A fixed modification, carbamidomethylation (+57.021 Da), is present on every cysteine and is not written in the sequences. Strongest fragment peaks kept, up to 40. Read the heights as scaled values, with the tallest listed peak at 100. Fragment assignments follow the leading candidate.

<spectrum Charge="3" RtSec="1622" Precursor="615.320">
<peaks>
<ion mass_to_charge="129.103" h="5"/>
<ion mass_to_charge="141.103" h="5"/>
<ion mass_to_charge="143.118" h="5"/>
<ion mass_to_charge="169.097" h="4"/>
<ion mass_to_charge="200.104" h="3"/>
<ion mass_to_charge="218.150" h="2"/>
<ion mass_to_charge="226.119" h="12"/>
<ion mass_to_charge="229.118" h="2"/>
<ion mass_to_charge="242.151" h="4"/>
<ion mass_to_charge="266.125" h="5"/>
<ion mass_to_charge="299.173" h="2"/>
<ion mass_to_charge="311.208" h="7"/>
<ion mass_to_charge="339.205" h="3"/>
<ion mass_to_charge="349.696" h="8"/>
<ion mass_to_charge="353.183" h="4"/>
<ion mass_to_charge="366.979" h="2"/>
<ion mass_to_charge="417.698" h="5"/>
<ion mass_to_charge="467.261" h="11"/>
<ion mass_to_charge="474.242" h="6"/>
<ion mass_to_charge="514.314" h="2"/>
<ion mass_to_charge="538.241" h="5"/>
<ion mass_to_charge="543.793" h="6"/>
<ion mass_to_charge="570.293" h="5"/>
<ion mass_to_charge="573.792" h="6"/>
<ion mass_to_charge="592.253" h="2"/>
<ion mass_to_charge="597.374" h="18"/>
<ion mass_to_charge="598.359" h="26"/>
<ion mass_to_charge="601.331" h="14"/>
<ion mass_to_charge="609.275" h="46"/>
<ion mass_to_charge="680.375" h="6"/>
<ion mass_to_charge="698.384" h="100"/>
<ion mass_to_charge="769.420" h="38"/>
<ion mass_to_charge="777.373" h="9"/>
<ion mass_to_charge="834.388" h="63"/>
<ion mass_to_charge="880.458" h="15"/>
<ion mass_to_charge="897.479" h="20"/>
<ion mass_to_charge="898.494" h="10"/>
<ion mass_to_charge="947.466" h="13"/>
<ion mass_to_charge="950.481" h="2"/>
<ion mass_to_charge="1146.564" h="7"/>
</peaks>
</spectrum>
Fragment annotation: 218.150 y2 +AK | 601.331 y6 | 698.384 y7 +P | 349.696 y7++ | 769.420 y8 +A | 897.479 y9 +Q | 266.125 b2 +HQ | 538.241 b6 | 609.275 b7 +A | 777.373 b9 +PA | 834.388 b10 +G | 417.698 b10++ | 947.466 b11 +I | 474.242 b11++ | 1146.564 b13 +QA | 573.792 b13++ | 129.103 y1-H2O | 680.375 y7-H2O | 880.458 y9-NH3 | 592.253 b7-NH3 | 141.103 int(AP-CO) | 169.097 int(AP) | 200.104 int(QA) | 226.119 int(PQ) | 242.151 int(IQ) | 299.173 int(GIQ) | 339.205 int(PAGI) | 467.261 int(PAGIQ)
Sequence: HQGSGAAPAGIQAPPQSAAK 99%
Modifications: none
Elemental formula: C78H126N26O26
Calculated monoisotopic mass: 1842.9337 Da
Matched intensity: 82%
Species: Homo sapiens
Measured neutral mass: 1842.938 Da

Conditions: The analysed material came from Homo sapiens. Fragmentation by HCD.